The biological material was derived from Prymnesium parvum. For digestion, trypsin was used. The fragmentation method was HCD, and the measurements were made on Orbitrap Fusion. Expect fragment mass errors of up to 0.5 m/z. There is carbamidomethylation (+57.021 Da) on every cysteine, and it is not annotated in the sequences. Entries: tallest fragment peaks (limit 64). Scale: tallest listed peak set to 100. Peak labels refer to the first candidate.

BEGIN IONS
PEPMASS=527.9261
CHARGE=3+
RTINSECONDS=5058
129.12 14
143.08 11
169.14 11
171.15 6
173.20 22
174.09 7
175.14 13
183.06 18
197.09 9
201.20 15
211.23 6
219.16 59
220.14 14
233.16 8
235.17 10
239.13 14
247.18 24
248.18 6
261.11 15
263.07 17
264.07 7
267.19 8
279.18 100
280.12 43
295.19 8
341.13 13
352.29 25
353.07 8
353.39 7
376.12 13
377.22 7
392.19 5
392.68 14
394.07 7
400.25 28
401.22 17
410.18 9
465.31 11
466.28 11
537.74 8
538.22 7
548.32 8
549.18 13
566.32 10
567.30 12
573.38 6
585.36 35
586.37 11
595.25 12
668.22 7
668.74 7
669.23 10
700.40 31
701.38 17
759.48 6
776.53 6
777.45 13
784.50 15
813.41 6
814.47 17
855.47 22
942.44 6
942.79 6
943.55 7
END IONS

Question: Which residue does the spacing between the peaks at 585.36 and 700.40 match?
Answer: Here the gap is 115.04, a match for aspartate (D) with its residue mass of 115.03.

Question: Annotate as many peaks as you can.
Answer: 175.14 [y1] | 400.25 [y4] | 585.36 [y6] | 700.40 [y7] | 813.41 [y8] | 942.44 [y9] | 668.22 [y12^2] | 247.18 [b2] | 219.16 [a2] | 586.37 [y6 M+1] | 701.38 [y7 M+1]

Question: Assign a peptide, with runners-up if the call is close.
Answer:
1) VFFDMEIDGKPAGR (prob. 0.99)

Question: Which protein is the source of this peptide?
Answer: Peptidyl-prolyl cis-trans isomerase (AB1Y20_005971, A0AB34J0D2), residues 26 to 39.

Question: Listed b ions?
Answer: b2.

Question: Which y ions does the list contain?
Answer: y1, y4, y6, y7, y8, y9 and y12.

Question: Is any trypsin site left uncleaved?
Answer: No missed sites.